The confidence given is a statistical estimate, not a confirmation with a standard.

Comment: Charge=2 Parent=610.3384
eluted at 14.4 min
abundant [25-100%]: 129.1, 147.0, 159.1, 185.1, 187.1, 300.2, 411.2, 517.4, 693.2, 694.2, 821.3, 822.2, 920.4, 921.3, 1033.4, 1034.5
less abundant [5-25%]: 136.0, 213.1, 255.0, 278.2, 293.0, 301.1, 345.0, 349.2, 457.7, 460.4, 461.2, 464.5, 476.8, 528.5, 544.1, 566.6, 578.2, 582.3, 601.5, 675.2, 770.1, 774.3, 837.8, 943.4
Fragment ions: y1-H2O = 129.1 | y1 = 147.0 | a2 = 159.1 | b2 = 187.1 | y2 = 278.2 | b3 = 300.2 | y3 = 349.2 | y7++ = 411.2 | y9++ = 517.4 | y5 = 578.2 | precursor-H2O++ = 601.5 | y6-H2O = 675.2 | y6 = 693.2 | y7 = 821.3 | y7 iso1 = 822.2 | y8 = 920.4 | y8 iso1 = 921.3 | y9 = 1033.4 | y9 iso1 = 1034.5
Leading candidate: SVLVKDTQAMK (99%)
Modified residues: none; Theoretical neutral mass: 1218.6642 Da; Matched intensity: 75%; Cleavages seen: 8 of 10; Residues whose order the peaks leave open: S1-V2, T7-Q8

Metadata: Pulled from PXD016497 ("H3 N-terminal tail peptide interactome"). The specimen is from Xenopus laevis. Conditions of this sample: material: egg extract; extract: biotinylated H3.3 N-terminal tail peptide pull-down, streptavidin beads. Cleaved with trypsin. The instrument was Orbitrap Fusion, and the fragmentation method was HCD. Low-resolution MS/MS; allow 0.5 m/z on fragment masses.